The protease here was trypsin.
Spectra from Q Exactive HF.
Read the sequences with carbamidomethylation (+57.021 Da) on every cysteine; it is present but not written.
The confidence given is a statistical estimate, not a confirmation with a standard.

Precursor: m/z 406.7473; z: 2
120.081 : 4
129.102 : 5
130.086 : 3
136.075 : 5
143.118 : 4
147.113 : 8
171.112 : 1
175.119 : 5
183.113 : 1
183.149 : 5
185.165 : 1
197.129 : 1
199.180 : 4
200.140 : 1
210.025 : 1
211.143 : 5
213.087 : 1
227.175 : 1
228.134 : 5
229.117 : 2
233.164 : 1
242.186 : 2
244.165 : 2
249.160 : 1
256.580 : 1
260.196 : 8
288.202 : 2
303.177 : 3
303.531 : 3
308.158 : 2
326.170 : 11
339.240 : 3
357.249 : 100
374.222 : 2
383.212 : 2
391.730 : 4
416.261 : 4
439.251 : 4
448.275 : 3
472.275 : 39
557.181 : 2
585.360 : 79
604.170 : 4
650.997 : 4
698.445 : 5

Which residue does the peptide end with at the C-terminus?
Lysine, K.

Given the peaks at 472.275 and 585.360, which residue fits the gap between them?
The residue matching the gap of 113.085 is leucine or isoleucine (L/I), residue mass 113.084.

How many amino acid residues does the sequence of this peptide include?
Residues: 8.

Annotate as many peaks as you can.
ion	m/z
y3	357.249
y5	585.360
y4	472.275
int. IDP	326.170
y1	147.113
y2	260.196
int. PL-CO	183.149
int. PL	211.143
y1-H2O	129.102
y6	698.445
b3	228.134
int. GI-CO	143.118
int. II-CO	199.180
int. IIDP	439.251
y1-NH3	130.086
y3-H2O	339.240
y2-H2O	242.186
int. ID	229.117
int. GI	171.112
a3	200.140
int. DP	213.087
int. II	227.175

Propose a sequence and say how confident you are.
1. GGIIDPLK - near certain, 99%

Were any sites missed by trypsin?
Missed cleavages: none.